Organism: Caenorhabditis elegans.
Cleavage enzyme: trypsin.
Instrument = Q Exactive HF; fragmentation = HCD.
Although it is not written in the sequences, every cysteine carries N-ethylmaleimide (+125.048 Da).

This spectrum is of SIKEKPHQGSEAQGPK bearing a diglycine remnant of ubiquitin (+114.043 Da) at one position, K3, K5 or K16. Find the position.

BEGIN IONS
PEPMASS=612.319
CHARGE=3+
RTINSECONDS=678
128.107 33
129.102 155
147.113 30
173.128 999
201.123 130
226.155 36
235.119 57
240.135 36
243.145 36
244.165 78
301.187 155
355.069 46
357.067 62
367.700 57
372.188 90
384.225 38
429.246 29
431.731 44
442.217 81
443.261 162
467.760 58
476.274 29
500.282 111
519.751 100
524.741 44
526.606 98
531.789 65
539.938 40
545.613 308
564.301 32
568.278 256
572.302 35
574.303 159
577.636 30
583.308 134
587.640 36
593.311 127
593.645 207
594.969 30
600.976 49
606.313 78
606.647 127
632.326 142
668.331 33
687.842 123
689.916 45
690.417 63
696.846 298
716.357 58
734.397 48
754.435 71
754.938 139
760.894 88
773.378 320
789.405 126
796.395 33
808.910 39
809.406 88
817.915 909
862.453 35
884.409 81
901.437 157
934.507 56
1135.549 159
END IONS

Fits K3, not K5: b3 at 443.261, y12++ at 632.326 and y13++ at 696.846. y11++ at 568.278, y13++ at 696.846 and y8 at 773.378 can be matched with the modification on K3, but not with it on K16. The peptide is SIK(gg)EKPHQGSEAQGPK; the site is K3.

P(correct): 99%
What each peak is: 173.13 is a2 | 817.92 is y14++ | 773.38 is y8 | 545.61 is y14+++ | 696.85 is y13++ | 568.28 is y11++ | 443.26 is b3 | 1135.55 is y11 | 901.44 is y9 | 301.19 is y3 | 129.10 is y1-H2O | 632.33 is y12++ | 583.31 is y15+++ | 201.12 is b2 | 606.65 is parent-NH3+++ | 687.84 is y13-H2O++ | 500.28 is y5 | 519.75 is y10++ | 372.19 is K(gg)E internal | 809.41 is y14-NH3++ | 442.22 is y9-H2O++ | 884.41 is y9-NH3 | 606.31 is parent-H2O+++ | 244.17 is y2 | 531.79 is b8++ | 716.36 is y7 | 467.76 is b7++ | 235.12 is PH internal | 934.51 is b7 | 808.91 is y14-H2O++ | 226.16 is y2-H2O | 572.30 is b4 | 796.40 is b14++ | 668.33 is b11++ | 147.11 is y1 | 429.25 is y4